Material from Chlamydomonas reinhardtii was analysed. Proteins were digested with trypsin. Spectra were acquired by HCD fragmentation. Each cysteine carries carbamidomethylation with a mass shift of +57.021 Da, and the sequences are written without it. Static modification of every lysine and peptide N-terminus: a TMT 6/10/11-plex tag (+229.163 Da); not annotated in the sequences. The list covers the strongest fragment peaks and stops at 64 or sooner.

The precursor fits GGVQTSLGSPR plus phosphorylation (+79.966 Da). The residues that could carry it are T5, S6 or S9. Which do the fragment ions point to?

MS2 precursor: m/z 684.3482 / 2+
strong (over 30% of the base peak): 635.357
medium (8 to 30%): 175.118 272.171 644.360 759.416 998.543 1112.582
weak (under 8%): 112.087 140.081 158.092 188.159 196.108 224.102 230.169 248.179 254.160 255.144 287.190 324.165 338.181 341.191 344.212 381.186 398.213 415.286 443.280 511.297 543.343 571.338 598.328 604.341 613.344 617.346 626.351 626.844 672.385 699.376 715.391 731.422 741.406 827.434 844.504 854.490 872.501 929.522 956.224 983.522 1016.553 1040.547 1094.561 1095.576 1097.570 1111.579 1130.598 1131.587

Site: S9. Peptide: GGVQTSLGS[+79.9663]PR. The signal assigned to b6+ at 759.416, b7+ at 872.501 and b8+ at 929.522 is compatible with S9 and not with S6. The modification must be on S9, not on T5, to fit b5+ at 672.385, b6+ at 759.416 and b7+ at 872.501.

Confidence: almost certain
Peak labels: 635.357 [precursor-H3PO4++] | 272.171 [y2+] | 175.118 [y1+] | 998.543 [b9-H3PO4+] | 759.416 [b6+] | 230.169 [whole tag] | 571.338 [b4+] | 872.501 [b7+] | 443.280 [b3+] | 672.385 [b5+] | 741.406 [b6-H2O+] | 929.522 [b8+] | 255.144 [y2-NH3+] | 415.286 [a3+] | 844.504 [a7+] | 854.490 [b7-H2O+] | 344.212 [b2+] | 287.190 [b1+] | 699.376 [y7-H3PO4+] | 112.087 [imm R-NH3] | 827.434 [y8-H3PO4+] | 398.213 [y4-H3PO4+] | 983.522 [y10-H3PO4+] | 731.422 [a6+] | 598.328 [y6-H3PO4+] | 158.092 [y1-NH3+] | 511.297 [y5-H3PO4+] | 543.343 [a4+] | 341.191 [y3-H3PO4+] | 254.160 [y2-H2O+]